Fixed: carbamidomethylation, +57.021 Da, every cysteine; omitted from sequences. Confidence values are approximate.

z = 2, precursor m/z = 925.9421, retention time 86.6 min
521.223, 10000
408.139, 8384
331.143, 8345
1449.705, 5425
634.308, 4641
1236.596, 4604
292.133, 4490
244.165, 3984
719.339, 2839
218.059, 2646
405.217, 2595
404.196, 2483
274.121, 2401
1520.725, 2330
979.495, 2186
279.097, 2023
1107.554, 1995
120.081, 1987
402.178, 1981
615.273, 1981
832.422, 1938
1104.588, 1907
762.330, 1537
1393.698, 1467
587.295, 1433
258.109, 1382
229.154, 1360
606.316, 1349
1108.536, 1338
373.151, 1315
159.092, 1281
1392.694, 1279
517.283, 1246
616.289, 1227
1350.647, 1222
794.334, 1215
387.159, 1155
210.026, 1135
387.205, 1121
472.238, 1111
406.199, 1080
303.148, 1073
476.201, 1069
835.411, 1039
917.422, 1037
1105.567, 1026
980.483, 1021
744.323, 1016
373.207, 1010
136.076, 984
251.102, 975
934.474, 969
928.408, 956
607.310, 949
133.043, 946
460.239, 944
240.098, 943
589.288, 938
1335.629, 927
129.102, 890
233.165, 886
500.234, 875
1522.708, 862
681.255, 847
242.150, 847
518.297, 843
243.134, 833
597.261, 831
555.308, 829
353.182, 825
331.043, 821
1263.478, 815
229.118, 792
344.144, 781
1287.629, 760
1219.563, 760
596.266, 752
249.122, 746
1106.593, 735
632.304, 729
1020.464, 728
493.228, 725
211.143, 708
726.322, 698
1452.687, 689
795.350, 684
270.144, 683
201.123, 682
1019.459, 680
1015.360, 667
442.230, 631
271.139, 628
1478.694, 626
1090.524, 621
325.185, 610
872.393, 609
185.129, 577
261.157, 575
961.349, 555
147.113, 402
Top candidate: CGLAGGVEQFISDICPK (0.99)
Molecular formula: C79H127N21O26S2
Mass error: -0.3 ppm
Explained intensity: 39%
Source protein: CD9 antigen (CD9, P21926)
Position in protein: 153-169
Measured neutral mass: 1849.870 Da
Termini: one end was not made by the enzyme
Residues whose order the peaks leave open: C1-G2, G6-V7
Marked peaks:
- b(3), 331.143
- y(13), 1449.705
- y(10), 1236.596
- y(2), 244.165
- y(6), 719.339
- b(2), 218.059
- y(3), 404.196
- y(14), 1520.725
- y(8), 979.495
- y(9), 1107.554
- Imm-F, 120.081
- b(4), 402.178
- y(5)-NH3, 615.273
- y(7), 832.422
- y(12) isotope, 1393.698
- y(12), 1392.694
- y(4), 517.283
- a(3), 303.148
- parent-NH3++, 917.422
- b(8), 744.323
- a(1), 133.043
- y(1)-H2O, 129.102
- int(GLA), 242.150
- b(12), 1219.563
- y(5), 632.304
- b(10) isotope, 1020.464
- b(8)-H2O, 726.322
- b(10), 1019.459
- y(9)-NH3, 1090.524
- b(9), 872.393
- y(1), 147.113

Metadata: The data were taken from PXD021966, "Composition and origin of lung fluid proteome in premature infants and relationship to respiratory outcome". The material is from Homo sapiens. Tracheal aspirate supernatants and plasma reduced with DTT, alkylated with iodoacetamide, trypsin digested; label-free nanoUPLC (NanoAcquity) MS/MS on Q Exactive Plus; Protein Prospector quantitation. Conditions of this sample: material: tracheal aspirate; clinical group: intubated premature infant with lung injury. The peptides come from proteins digested with trypsin. MS2 fragmentation method: HCD.